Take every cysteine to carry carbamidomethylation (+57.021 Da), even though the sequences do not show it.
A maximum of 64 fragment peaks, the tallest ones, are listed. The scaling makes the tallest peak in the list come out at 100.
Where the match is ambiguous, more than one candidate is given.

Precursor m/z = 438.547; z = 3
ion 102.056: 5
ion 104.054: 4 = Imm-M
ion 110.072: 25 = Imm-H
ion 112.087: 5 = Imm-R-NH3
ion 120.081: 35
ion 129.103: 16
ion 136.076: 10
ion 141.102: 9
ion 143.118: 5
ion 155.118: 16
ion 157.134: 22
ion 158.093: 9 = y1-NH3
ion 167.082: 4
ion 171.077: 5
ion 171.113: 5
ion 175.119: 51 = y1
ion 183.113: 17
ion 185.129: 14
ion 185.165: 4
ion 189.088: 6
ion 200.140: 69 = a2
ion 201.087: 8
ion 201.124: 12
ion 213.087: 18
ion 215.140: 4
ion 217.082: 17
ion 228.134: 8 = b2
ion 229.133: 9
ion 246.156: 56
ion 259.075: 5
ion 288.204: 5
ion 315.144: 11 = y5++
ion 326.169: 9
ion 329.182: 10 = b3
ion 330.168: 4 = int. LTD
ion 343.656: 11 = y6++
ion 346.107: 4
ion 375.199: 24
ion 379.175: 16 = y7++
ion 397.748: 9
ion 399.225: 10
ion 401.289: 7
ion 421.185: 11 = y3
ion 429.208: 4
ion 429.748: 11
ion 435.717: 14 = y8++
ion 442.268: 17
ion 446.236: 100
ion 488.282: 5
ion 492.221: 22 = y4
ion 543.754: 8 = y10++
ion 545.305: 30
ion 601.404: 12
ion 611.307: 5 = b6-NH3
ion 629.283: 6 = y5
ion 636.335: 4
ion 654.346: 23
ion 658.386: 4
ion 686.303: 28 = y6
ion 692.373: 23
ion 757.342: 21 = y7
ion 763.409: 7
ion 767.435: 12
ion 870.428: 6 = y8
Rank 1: NLTDLAGHAMDR
Conf.: confident
Competing matches: none
Modifications: none
Chemical formula: C53H88N18O19S
Monoisotopic mass: 1312.6194 Da
Bonds covered: 9 of 11
Protein match: Dihydrodipicolinate synthetase (Pden_3424, A1B7K1)
Species: Paracoccus denitrificans
Measured neutral mass: 1312.619 Da
Stretches of unproven order: N1-L2, M10-D11
Likely interfering peptide: AKEIPDLVAEAR (3+, m/z 437.91): y2 246.156, y3 375.199, b4 442.268, y4 446.236, y5 545.305, b6 654.346, y6 658.386, b7 767.435

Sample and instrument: The material is from Paracoccus denitrificans PD1222. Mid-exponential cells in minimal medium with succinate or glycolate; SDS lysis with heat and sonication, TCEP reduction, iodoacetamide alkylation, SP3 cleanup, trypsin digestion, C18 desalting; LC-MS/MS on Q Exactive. Experimental condition: strain: PD1222; material: cells; time: mid-exponential phase; extract: SDS lysate, tryptic peptides (SP3). Digestion of the proteins employed trypsin. These spectra were measured on Q Exactive.